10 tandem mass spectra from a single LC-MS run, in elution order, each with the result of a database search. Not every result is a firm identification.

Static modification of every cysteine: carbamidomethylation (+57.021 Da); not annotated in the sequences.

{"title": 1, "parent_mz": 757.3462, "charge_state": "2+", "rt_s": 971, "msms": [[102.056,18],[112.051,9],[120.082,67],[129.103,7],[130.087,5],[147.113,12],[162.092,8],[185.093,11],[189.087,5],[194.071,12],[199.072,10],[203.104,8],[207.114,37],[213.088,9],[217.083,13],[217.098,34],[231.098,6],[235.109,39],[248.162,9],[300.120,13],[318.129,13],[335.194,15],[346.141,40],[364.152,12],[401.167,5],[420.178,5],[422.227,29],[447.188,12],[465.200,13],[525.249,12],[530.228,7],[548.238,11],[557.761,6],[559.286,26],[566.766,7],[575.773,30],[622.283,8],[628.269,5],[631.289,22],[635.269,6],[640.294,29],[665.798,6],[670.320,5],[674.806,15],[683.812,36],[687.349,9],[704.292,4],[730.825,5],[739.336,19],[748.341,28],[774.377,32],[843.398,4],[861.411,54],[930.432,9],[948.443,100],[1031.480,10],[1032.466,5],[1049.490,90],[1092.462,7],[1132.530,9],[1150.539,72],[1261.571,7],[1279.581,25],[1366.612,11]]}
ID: FSQ(+0.98)TTSSSQHSSTK (prob. 99%)
Modified residues: deamidation on Q3
Calculated mass: 1512.6692 Da
Matched peaks:
120.082: immonium F
129.103: y1-H2O
130.087: y1-NH3
147.113: y1
185.093: int. TT-H2O
189.087: int. TS
199.072: int. SQ(+0.98)-H2O
203.104: int. TT
207.114: a2
213.088: int. Q(+0.98)T-H2O
217.083: int. SQ(+0.98)
217.098: b2-H2O
231.098: int. Q(+0.98)T
235.109: b2
248.162: y2
300.120: int. SQ(+0.98)T-H2O
318.129: int. SQ(+0.98)T
335.194: y3
346.141: b3-H2O
364.152: b3
422.227: y4
447.188: b4-H2O
465.200: b4
525.249: y10^2
548.238: b5-H2O
559.286: y5
566.766: y11-H2O^2
575.773: y11^2
631.289: y12-H2O^2
635.269: b6-H2O
640.294: y12^2
670.320: y6-NH3
674.806: y13-H2O^2
683.812: y13^2
687.349: y6
748.341: precursor-H2O^2
774.377: y7
843.398: y8-H2O
861.411: y8
930.432: y9-H2O
948.443: y9
1031.480: y10-H2O
1032.466: y10-NH3
1049.490: y10
1092.462: b10
1132.530: y11-H2O
1150.539: y11
1261.571: y12-H2O
1279.581: y12
1366.612: y13

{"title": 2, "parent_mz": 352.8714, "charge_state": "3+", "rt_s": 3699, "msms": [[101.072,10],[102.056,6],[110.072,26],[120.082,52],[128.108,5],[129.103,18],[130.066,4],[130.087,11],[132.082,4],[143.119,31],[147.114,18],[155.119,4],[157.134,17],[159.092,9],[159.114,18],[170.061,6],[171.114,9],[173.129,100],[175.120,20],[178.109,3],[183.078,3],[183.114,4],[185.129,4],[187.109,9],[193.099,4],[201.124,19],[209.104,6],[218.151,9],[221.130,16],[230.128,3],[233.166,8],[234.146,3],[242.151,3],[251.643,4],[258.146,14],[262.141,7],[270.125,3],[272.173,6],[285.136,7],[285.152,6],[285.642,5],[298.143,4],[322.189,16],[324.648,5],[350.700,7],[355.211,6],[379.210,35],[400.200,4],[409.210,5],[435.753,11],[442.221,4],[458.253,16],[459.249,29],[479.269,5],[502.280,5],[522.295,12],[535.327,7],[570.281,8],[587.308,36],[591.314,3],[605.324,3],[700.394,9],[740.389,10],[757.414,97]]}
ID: VSIGLQHFR (prob. 99%)
Modified residues: none
Calculated mass: 1055.5876 Da
Matched peaks:
101.072: immonium Q
110.072: immonium H
120.082: immonium F
143.119: int. IG-CO
159.114: a2
171.114: int. IG
173.129: int. SI-CO
175.120: y1
183.114: int. SI-H2O
187.109: b2
201.124: int. SI
230.128: y3^2
242.151: int. LQ
258.146: int. SIG
285.136: int. HF
285.642: y4-NH3^2
322.189: y2
350.700: y5^2
379.210: y6^2
435.753: y7^2
442.221: y3-NH3
459.249: y3
479.269: y8^2
570.281: y4-NH3
587.308: y4
700.394: y5
740.389: y6-NH3
757.414: y6

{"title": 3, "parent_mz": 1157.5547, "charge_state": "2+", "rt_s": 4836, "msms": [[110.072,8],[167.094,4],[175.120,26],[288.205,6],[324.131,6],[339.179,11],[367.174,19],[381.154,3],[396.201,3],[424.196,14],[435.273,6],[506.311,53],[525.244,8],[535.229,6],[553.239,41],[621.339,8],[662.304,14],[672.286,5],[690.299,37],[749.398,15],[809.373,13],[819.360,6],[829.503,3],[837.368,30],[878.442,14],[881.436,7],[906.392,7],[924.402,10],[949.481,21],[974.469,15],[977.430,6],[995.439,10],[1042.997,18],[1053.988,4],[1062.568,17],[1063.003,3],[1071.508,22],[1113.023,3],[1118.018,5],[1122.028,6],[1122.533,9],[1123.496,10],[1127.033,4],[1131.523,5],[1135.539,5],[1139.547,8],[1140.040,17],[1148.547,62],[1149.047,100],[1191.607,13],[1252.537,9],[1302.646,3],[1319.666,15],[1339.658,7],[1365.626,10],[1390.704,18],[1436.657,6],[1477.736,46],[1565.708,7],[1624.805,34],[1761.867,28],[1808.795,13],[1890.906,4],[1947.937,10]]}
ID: ATGHGEHFSAQELAEQDAFLR (prob. 99%)
Modified residues: none
Calculated mass: 2313.0774 Da
Matched peaks:
110.072: immonium H
175.120: y1
288.205: y2
324.131: int. HGE
339.179: a4
367.174: b4
381.154: int. GHGE
396.201: a5
424.196: b5
435.273: y3
506.311: y4
525.244: a6
535.229: b6-H2O
553.239: b6
621.339: y5
662.304: a7
672.286: b7-H2O
690.299: b7
749.398: y6
809.373: a8
819.360: b8-H2O
837.368: b8
878.442: y7
881.436: y15^2
906.392: b9-H2O
924.402: b9
949.481: y8
974.469: y17^2
977.430: b10-H2O
995.439: b10
1042.997: y18^2
1062.568: y9
1063.003: y19-NH3^2
1071.508: y19^2
1113.023: y20-H2O^2
1122.028: y20^2
1122.533: y20^2 isotope
1123.496: b11
1148.547: precursor-H2O^2
1149.047: precursor-NH3^2
1191.607: y10
1252.537: b12
1302.646: y11-NH3
1319.666: y11
1365.626: b13
1390.704: y12
1436.657: b14
1477.736: y13
1565.708: b15
1624.805: y14
1761.867: y15
1808.795: b17
1890.906: y16
1947.937: y17

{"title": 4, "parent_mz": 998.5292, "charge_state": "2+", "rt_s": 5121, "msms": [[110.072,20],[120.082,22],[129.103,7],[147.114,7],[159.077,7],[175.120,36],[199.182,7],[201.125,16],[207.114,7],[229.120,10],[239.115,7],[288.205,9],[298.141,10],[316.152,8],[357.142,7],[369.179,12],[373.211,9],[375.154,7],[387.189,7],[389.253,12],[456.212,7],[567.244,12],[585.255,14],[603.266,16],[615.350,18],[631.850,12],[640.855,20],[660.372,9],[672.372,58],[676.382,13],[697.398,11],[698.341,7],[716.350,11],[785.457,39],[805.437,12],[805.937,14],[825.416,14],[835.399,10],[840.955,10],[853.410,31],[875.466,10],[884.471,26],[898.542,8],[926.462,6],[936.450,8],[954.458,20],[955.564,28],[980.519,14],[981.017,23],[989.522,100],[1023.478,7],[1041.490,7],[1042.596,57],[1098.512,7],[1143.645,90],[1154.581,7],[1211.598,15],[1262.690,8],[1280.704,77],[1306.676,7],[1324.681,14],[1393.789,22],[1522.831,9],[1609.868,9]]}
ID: Q(+0.98)VSASELHTSGILGPETLR (prob. 99%)
Modified residues: deamidation on Q1
Calculated mass: 1995.0273 Da
Matched peaks:
110.072: immonium H
159.077: int. SA
175.120: y1
201.125: a2
229.120: b2
239.115: int. HT
288.205: y2
298.141: b3-H2O
316.152: b3
369.179: b4-H2O
375.154: int. SASE
387.189: b4
389.253: y3
456.212: b5-H2O
585.255: b6-H2O
603.266: b6
615.350: y5
631.850: y12-H2O^2
640.855: y12^2
672.372: y6
697.398: y13^2
698.341: b7-H2O
716.350: b7
785.457: y7
805.437: y15^2
805.937: y15^2 isotope
825.416: a8
835.399: b8-H2O
840.955: y16^2
853.410: b8
875.466: y17-H2O^2
884.471: y17^2
898.542: y8
926.462: a9
936.450: b9-H2O
954.458: b9
955.564: y9
989.522: precursor-H2O^2
1023.478: b10-H2O
1041.490: b10
1042.596: y10
1098.512: b11
1143.645: y11
1211.598: b12
1262.690: y12-H2O
1280.704: y12
1306.676: b13-H2O
1324.681: b13
1393.789: y13
1522.831: y14
1609.868: y15

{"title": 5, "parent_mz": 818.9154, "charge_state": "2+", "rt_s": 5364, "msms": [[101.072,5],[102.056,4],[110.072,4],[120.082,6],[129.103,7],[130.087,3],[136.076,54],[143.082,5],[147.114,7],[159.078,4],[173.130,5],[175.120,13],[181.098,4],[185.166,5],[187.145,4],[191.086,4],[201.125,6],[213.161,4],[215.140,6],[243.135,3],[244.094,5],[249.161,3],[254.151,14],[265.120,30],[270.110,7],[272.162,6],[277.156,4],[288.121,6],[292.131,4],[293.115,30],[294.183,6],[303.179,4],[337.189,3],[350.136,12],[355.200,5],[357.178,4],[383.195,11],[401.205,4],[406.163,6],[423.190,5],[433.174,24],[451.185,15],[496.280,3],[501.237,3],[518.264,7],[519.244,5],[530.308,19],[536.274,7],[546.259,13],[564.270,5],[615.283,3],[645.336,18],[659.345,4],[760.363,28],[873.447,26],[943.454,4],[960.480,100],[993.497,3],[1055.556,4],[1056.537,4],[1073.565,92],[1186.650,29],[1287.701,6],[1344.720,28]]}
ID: YQ(+0.98)GTILSIDDNLQR (prob. 99%)
Modified residues: deamidation on Q2
Calculated mass: 1635.8104 Da
Matched peaks:
101.072: immonium Q
136.076: immonium Y
159.078: int. GT
173.130: int. LS-CO
175.120: y1
187.145: int. TI-CO
201.125: int. LS
215.140: int. TI
254.151: int. GTI-H2O
265.120: a2
270.110: int. Q(+0.98)GT-H2O
272.162: int. GTI
288.121: int. Q(+0.98)GT
293.115: b2
303.179: y2
350.136: b3
401.205: int. Q(+0.98)GTI
423.190: a4
433.174: b4-H2O
451.185: b4
530.308: y4
536.274: a5
546.259: b5-H2O
564.270: b5
645.336: y5
659.345: b6-H2O
760.363: y6
873.447: y7
943.454: y8-NH3
960.480: y8
1055.556: y9-H2O
1056.537: y9-NH3
1073.565: y9
1186.650: y10
1287.701: y11
1344.720: y12

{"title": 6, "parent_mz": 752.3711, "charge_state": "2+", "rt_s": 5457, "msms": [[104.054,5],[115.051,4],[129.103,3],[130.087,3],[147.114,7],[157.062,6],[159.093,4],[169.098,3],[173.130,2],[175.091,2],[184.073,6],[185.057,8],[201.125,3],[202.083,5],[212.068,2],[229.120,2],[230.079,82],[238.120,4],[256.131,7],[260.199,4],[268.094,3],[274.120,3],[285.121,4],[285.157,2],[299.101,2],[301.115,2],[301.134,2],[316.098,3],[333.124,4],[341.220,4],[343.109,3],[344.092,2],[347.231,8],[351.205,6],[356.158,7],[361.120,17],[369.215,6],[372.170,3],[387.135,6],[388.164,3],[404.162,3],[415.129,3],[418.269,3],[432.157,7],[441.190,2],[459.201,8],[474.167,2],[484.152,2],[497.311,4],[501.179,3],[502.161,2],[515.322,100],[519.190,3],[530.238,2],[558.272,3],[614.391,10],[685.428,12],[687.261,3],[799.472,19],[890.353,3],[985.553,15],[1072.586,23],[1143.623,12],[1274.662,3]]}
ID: NN(+0.98)MASWNAVPASIK (prob. 75%); N(+0.98)NMASWNAVPASIK (prob. 25%)
Same sequence; the site is what is uncertain.
Matched peaks, assuming the first:
104.054: immonium M
129.103: y1-H2O
130.087: y1-NH3
147.114: y1
159.093: immonium W
169.098: int. PA
173.130: int. SI-CO
201.125: int. SI
202.083: a2
212.068: b2-H2O
230.079: b2
238.120: int. PAS-H2O
256.131: int. PAS
260.199: y2
274.120: int. SW
285.157: int. NAV
301.134: int. WN
333.124: a3
343.109: b3-H2O
344.092: b3-NH3
347.231: y3
361.120: b3
369.215: int. PASI
372.170: int. WNA
388.164: int. SWN
404.162: a4
415.129: b4-NH3
418.269: y4
432.157: b4
459.201: int. ASWN
497.311: y5-H2O
501.179: b5-H2O
502.161: b5-NH3
515.322: y5
519.190: b5
614.391: y6
685.428: y7
687.261: b6-H2O
799.472: y8
890.353: b8
985.553: y9
1072.586: y10
1143.623: y11
1274.662: y12

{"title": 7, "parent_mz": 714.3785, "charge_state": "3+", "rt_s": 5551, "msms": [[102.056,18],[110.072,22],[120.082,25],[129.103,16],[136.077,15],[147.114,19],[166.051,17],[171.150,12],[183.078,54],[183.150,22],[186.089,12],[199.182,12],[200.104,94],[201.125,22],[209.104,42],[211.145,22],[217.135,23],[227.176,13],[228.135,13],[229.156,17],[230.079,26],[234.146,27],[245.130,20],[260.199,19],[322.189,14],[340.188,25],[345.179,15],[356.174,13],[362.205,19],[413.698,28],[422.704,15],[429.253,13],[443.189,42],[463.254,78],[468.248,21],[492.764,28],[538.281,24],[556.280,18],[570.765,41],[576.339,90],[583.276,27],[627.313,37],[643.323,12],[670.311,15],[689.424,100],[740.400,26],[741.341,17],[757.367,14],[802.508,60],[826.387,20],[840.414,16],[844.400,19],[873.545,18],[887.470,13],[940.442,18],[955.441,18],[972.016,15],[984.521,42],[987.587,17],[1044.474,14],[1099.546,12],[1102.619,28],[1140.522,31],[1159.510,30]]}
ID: AQPLEQDSAVDNALLLTQSK (prob. 99%)
Modified residues: none
Calculated mass: 2140.1012 Da
Matched peaks:
102.056: immonium E
129.103: y1-H2O
147.114: y1
183.078: b2-NH3
200.104: b2
234.146: y2
340.188: int. PLE
345.179: y3-NH3
362.205: y3
463.254: y4
468.248: int. QPLE
576.339: y5
583.276: int. PLEQD
670.311: int. PLEQDS
689.424: y6
802.508: y7
873.545: y8
940.442: b9
987.587: y9
1102.619: y10

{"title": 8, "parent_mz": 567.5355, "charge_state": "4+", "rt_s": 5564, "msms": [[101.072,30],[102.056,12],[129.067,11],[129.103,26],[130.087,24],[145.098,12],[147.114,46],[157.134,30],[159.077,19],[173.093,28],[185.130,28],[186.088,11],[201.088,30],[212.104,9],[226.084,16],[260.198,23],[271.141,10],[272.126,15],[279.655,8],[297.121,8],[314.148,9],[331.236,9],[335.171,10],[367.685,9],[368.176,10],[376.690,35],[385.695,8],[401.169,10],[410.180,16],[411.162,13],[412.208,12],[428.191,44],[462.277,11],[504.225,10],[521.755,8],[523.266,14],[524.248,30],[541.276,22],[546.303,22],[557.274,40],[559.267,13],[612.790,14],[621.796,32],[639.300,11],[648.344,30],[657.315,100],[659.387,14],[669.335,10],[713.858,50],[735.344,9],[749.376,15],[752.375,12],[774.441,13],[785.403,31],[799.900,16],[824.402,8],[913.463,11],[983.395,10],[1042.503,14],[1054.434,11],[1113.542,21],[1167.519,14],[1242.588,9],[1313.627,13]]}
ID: QNANLQTAIAEAEQHGEMALK (prob. 99%)
Modified residues: none
Calculated mass: 2266.1012 Da
Matched peaks:
101.072: a1
102.056: immonium E
129.103: y1-H2O
130.087: y1-NH3
145.098: int. TA-CO
147.114: y1
157.134: int. AI-CO
173.093: int. TA
185.130: int. AI
186.088: int. NA
201.088: int. AE
226.084: b2-NH3
260.198: y2
272.126: int. AEA
297.121: b3-NH3
314.148: b3
331.236: y3
401.169: int. AEAE
410.180: b4-H2O
411.162: b4-NH3
428.191: b4
462.277: y4
521.755: y9^2
523.266: b5-H2O
524.248: b5-NH3
541.276: b5
557.274: y10^2
612.790: y11-H2O^2
621.796: y11^2
648.344: y6
657.315: y12^2
669.335: b6
713.858: y13^2
749.376: y14^2
752.375: b7-H2O
785.403: y7
799.900: y15^2
824.402: b8-NH3
913.463: y8
1042.503: y9
1113.542: y10
1242.588: y11
1313.627: y12

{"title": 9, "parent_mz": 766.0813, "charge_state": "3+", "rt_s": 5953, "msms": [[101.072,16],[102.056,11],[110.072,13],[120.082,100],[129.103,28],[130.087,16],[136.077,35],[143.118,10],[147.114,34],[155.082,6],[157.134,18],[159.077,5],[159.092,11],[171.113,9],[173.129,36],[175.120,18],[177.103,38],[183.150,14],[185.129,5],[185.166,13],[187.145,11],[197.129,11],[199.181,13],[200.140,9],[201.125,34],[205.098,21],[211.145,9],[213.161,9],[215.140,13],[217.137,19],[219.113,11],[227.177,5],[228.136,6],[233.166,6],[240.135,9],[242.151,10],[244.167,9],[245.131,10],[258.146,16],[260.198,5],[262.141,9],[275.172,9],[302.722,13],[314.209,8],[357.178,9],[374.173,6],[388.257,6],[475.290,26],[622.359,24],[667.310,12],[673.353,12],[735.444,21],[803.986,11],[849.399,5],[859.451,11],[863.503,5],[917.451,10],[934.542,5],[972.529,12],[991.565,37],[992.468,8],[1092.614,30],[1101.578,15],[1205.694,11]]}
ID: GFSSGTVDALGVLTGAQLFSLQK (prob. 99%)
Modified residues: none
Calculated mass: 2295.2111 Da
Matched peaks:
101.072: immonium Q
120.082: immonium F
129.103: y1-H2O
130.087: y1-NH3
143.118: int. LG-CO
147.114: y1
157.134: int. AL-CO
159.077: int. GT
171.113: int. LG
173.129: int. TV-CO
177.103: a2
185.129: int. AL
185.166: int. VL-CO
187.145: int. LT-CO
197.129: int. LT-H2O
201.125: int. TV
205.098: b2
213.161: int. VL
215.140: int. LT
242.151: int. QL
258.146: y2-NH3
275.172: y2
314.209: int. VLT
357.178: int. DALG
388.257: y3
475.290: y4
622.359: y5
735.444: y6
863.503: y7
934.542: y8
991.565: y9
992.468: b11
1092.614: y10
1205.694: y11

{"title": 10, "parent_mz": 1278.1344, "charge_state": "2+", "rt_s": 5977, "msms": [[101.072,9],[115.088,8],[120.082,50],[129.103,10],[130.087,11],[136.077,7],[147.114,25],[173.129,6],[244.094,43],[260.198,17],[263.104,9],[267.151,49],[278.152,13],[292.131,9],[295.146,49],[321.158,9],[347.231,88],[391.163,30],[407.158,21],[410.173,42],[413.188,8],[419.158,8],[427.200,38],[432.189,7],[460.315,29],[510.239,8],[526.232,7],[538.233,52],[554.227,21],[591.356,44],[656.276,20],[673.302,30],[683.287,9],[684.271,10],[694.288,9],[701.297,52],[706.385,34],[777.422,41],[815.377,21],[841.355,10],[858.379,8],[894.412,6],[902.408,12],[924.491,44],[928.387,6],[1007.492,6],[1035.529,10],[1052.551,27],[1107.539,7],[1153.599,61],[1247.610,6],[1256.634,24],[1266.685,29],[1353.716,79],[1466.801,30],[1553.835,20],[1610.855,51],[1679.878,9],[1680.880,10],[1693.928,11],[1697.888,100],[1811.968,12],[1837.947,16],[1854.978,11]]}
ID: FFDQYR(+0.98)SGSLSLTQFADMISLK (prob. 99%)
Modified residues: citrullination on R6
Calculated mass: 2554.2414 Da
Matched peaks:
101.072: immonium Q
120.082: immonium F
129.103: y1-H2O
130.087: y1-NH3
136.077: immonium Y
147.114: y1
244.094: int. DQ
260.198: y2
263.104: int. FD
267.151: a2
292.131: int. QY
295.146: b2
321.158: int. YR(+0.98)
347.231: y3
391.163: int. FDQ
407.158: int. DQY
410.173: b3
460.315: y4
510.239: a4
538.233: b4
554.227: int. FDQY
591.356: y5
673.302: a5
683.287: b5-H2O
684.271: b5-NH3
701.297: b5
706.385: y6
777.422: y7
841.355: b6-NH3
858.379: b6
924.491: y8
928.387: b7-NH3
1035.529: y9-NH3
1052.551: y9
1153.599: y10
1266.685: y11
1353.716: y12
1466.801: y13
1553.835: y14
1610.855: y15
1679.878: y16-H2O
1680.880: y16-H2O isotope
1697.888: y16
1837.947: y17-NH3
1854.978: y17

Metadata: Origin (species): Homo sapiens. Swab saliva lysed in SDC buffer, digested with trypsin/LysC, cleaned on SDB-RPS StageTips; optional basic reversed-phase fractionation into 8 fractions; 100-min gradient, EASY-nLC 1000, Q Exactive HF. Sample conditions: material: saliva; clinical group: healthy; fraction: 4. Digestion was done with trypsin. MS/MS fragmentation: HCD.